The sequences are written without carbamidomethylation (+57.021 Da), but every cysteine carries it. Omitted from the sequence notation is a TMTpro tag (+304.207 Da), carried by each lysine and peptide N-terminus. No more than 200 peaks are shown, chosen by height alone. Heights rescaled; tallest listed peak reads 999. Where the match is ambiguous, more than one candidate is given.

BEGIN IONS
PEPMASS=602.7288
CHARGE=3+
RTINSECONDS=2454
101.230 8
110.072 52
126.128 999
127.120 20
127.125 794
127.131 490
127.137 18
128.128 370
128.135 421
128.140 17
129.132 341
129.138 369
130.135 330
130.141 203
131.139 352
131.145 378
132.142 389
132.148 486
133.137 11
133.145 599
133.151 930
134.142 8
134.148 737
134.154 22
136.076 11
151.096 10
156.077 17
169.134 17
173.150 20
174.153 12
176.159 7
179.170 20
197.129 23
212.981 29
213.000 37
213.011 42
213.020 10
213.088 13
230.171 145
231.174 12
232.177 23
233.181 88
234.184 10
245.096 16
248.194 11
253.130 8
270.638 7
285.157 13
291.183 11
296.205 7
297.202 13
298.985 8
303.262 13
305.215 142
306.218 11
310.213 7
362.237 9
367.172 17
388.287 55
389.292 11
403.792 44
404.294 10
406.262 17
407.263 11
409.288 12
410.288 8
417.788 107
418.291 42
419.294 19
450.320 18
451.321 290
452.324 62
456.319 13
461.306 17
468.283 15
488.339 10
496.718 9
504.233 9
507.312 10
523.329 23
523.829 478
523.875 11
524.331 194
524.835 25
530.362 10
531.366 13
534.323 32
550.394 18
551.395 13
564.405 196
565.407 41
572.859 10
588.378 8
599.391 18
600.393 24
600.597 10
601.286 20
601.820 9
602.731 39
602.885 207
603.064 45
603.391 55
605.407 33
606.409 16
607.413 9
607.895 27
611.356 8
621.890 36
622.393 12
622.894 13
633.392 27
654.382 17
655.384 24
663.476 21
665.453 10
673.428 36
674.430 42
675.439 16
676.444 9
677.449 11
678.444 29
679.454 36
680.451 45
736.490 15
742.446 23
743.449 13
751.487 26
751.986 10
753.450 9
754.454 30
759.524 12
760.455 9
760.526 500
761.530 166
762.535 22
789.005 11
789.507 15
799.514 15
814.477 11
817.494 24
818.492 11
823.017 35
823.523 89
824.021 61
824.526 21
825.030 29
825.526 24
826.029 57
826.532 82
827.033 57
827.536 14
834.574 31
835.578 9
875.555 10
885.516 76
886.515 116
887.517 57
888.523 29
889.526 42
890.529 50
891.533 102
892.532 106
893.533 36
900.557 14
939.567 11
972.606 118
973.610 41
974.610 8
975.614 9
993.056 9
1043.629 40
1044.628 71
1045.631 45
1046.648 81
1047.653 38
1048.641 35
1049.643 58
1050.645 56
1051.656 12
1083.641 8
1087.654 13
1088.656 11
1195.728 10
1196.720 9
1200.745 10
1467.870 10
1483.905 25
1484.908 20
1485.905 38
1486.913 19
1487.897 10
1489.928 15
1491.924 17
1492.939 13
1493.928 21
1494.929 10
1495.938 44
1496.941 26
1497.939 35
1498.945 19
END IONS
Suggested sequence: PKPDPVLK
Posterior probability: 0.98
Modifications: only the fixed ones; Formula: C66[13C]21H147N13[15N]6O20; Theoretical neutral mass: 1805.1596 Da; Mass error: +2.7 ppm; Intensity explained: 74%; Cleavages seen: 6 of 7; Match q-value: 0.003; Observed mass: 1805.165 Da; Order not fixed by the main ion series: P1-K2
Fragment annotation: tag reporter at 126.128, tag reporter at 127.120, tag reporter at 127.125, tag reporter at 127.131, tag reporter at 127.137, tag reporter at 128.128, tag reporter at 128.135, tag reporter at 128.140, tag reporter at 129.132, tag reporter at 129.138, tag reporter at 130.135, tag reporter at 130.141, tag reporter at 131.139, tag reporter at 131.145, tag reporter at 132.142, tag reporter at 132.148, tag reporter at 133.137, tag reporter at 133.145, tag reporter at 133.151, tag reporter at 134.142, tag reporter at 134.148, tag reporter at 134.154, intact tag at 305.215, intact tag M+1 at 306.218, PVL internal at 310.213, b2^2 at 417.788, b2^2 M+1 at 418.291, y1 at 451.321, y1 M+1 at 452.324, b4^2 at 523.829, b4^2 M+1 at 524.331, b4^2 M+2 at 524.835, y2 at 564.405, y2 M+1 at 565.407, p^3 at 602.731, p^3 M+1 at 603.064, b6^2 at 621.890, b6^2 M+1 at 622.393, b6^2 M+2 at 622.894, y3 at 663.476, KPDP internal at 742.446, KPDP internal M+1 at 743.449, y4 at 760.526, y4 M+1 at 761.530, y4 M+2 at 762.535, b2 at 834.574, b2 M+1 at 835.578, y5 at 875.555, y6 at 972.606, y6 M+1 at 973.610, y6 M+2 at 974.610, y6 M+3 at 975.614, b4 at 1046.648, b4 M+1 at 1047.653

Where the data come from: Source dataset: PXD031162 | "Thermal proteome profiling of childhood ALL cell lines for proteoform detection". Source organism: Homo sapiens. Proteins were cut into peptides with trypsin. These are HCD spectra acquired on Q Exactive HF.